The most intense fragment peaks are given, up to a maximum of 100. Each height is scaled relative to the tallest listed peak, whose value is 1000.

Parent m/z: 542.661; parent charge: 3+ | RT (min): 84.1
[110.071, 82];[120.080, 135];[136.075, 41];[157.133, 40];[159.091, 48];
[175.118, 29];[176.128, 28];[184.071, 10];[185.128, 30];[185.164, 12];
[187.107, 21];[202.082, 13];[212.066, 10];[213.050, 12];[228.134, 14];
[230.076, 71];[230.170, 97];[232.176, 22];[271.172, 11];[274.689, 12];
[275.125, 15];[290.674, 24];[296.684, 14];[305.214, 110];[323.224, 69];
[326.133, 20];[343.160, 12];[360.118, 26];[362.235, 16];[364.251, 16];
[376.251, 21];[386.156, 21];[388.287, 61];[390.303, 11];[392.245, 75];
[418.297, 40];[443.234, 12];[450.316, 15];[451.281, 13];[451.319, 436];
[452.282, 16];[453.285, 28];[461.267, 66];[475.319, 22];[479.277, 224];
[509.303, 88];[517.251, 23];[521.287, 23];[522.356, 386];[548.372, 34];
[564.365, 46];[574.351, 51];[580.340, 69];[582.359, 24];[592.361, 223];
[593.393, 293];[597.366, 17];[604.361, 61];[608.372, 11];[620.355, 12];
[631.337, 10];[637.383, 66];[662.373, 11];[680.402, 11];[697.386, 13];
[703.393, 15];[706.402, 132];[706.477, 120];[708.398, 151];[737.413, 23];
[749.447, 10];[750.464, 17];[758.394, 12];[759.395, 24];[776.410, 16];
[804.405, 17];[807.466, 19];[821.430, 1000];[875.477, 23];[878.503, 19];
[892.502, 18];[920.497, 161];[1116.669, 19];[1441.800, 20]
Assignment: [+304.2071]-SSLNDVLAAK[+304.2071]
Certainty: secure, 99%
Mods: a TMTpro tag on the N-terminus and a TMTpro tag on K10 | Formula: C59[13C]14H126N14[15N]4O22 | Intensity explained: 66% | Source protein: Tetratricopeptide repeat protein 4 (Ttc4, Q8R3H9) | Protein positions: 135-144 | Precursor neutral mass: 1624.961 Da
Fragment annotation: 821.430 b5+ | 451.319 y1+ | 522.356 y2+ | 593.393 y3+ | 479.277 b2+ | 592.361 b3+ | 920.497 b6+ | 706.402 b4+ | 706.477 y4+ | 305.214 tag ion | 392.245 b1+ | 230.076 internal-ND | 461.267 b2-H2O+ | 574.351 y8++ | 564.365 a3+ | 157.133 internal-LA-CO | 185.128 internal-LA | 892.502 a6+ | 804.405 b5-NH3+ | 364.251 a1+ | 228.134 internal-LN | 451.281 a2+ | 202.082 internal-ND-CO | 343.160 internal-LND

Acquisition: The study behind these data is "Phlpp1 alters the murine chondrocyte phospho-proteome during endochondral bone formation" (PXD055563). The sample material stems from Mus musculus. Sample details: material: chondrocytes; extract: total protein (unenriched); fraction: 11. Proteolysis was carried out with trypsin. MS instrument: Orbitrap Fusion Lumos.